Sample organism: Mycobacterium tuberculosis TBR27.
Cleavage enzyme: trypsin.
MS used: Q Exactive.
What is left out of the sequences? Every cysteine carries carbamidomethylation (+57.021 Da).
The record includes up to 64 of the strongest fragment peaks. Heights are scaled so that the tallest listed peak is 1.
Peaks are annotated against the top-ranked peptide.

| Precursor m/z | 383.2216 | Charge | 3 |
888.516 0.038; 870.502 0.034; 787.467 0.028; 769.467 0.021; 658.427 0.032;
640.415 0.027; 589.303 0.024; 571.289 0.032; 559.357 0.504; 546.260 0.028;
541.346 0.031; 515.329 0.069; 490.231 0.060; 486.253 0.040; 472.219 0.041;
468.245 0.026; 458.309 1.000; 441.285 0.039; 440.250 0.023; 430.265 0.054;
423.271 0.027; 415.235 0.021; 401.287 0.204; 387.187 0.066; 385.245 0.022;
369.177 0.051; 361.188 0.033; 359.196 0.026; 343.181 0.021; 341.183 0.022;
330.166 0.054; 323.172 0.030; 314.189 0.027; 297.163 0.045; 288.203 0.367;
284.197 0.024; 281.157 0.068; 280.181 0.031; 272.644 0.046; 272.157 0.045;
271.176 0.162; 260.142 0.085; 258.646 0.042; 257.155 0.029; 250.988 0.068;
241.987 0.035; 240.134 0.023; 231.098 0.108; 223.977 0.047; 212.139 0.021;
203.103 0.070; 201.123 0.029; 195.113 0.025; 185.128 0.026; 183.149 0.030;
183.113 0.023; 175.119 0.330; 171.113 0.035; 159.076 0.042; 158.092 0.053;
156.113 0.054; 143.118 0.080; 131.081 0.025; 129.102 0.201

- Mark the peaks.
  175.119  y1+ +R
288.203  y2+ +L
401.287  y3+ +L
458.309  y4+ +G
559.357  y5+ +T
280.181  y5++
658.427  y6+ +V
787.467  y7+ +E
888.516  y8+ +T
260.142  b2+ +MK
361.188  b3+ +T
490.231  b4+ +E
589.303  b5+ +V
158.092  y1-NH3+
271.176  y2-NH3+
441.285  y4-NH3+
541.346  y5-H2O+
640.415  y6-H2O+
870.502  y8-H2O+
343.181  b3-H2O+
472.219  b4-H2O+
571.289  b5-H2O+
131.081  internal-TG-CO
143.118  internal-GL-CO
159.076  internal-TG
171.113  internal-GL
183.113  internal-VT-H2O
201.123  internal-VT
203.103  internal-TE-CO
231.098  internal-TE
272.157  internal-TGL
284.197  internal-GLL
330.166  internal-TEV
341.183  internal-KTE-H2O
359.196  internal-KTE
385.245  internal-TGLL
387.187  internal-EVTG

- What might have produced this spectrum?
  MKTEVTGLLR (prob. 99%)

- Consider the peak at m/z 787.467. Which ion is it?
  m/z 787.467, ion y7+, the last 7 residues (EVTGLLR), charge 1+.

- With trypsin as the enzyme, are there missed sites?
  The enzyme failed to cut after K2, giving a count of 1.

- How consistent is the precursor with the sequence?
  Calculated m/z 383.2216 implies an error of -0.1 ppm.

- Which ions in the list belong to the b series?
  b2, b3, b4 and b5.